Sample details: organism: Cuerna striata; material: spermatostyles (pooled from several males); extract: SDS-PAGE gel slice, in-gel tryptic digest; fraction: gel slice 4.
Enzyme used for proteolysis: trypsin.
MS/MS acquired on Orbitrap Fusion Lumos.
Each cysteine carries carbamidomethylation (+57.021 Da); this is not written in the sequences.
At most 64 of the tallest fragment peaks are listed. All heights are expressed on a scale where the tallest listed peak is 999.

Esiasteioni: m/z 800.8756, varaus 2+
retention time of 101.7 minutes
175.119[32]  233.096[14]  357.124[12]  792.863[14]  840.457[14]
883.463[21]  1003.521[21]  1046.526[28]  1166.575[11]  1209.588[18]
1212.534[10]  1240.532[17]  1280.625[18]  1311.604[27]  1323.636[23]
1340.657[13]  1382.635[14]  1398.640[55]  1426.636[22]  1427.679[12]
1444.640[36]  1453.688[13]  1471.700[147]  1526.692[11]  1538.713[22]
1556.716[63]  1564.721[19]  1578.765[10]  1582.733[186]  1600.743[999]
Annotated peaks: nothing assigned
Hits: no peptide assigned